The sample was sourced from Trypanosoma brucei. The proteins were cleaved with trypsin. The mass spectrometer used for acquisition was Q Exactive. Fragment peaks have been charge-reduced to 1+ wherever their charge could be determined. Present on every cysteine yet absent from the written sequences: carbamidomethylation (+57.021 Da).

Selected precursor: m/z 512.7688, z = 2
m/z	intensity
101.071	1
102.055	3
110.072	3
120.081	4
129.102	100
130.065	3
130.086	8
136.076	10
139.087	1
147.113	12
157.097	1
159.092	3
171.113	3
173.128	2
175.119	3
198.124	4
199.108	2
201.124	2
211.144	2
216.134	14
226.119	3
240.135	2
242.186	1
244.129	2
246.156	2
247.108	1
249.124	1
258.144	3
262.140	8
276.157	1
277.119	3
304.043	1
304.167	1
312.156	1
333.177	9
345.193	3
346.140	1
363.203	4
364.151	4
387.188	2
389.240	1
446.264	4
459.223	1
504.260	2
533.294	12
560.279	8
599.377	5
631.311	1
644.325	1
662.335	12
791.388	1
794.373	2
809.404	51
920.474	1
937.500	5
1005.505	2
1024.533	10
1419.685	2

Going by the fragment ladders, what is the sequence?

The uncharged mass of the precursor at m/z 512.7688 (2+) is 1023.523 Da.

The y-ion series, read from the C-terminus, with a start of 19.018 (water plus a proton):
y1 147.113: +128.095 = K
y2 262.140: +115.027 = D
y3 333.177: +71.037 = A
y4 446.264: +113.087 = L/I
y5 533.294: +87.030 = S
y6 662.335: +129.041 = E
y7 809.404: +147.069 = F
y8 937.500: +128.096 = K
Remaining mass between the last y ion and MH+: 87.03 = S

b ladder, starting at 1.007 for a proton, read from the N-terminus:
b2 216.134: +215.127 = tentatively K + S, order unknown
b3 363.203: +147.069 = F

We match the spectrum to SKFESLADK, calculated mass 1023.524 Da. Caveat: nothing in these steps tells L from I.

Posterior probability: 0.99
Fragment annotation: 147.11 (y1+); 262.14 (y2+); 333.18 (y3+); 446.26 (y4+); 533.29 (y5+); 662.34 (y6+); 809.40 (y7+); 937.50 (y8+); 216.13 (b2+); 363.20 (b3+); 129.10 (y1-H2O+); 130.09 (y1-NH3+); 244.13 (y2-H2O+); 258.14 (y5-H2O++); 644.33 (y6-H2O+); 791.39 (y7-H2O+); 920.47 (y8-NH3+); 198.12 (b2-H2O+); 199.11 (b2-NH3+); 345.19 (b3-H2O+); 504.26 (precursor-NH3++); 1024.53 (precursor+); 173.13 (int(SL-CO)); 201.12 (int(SL)); 249.12 (int(FE-CO)); 277.12 (int(FE)); 346.14 (int(FES-H2O)); 364.15 (int(FES)); 387.19 (int(SLAD)); 102.06 (Imm-E); 120.08 (Imm-F)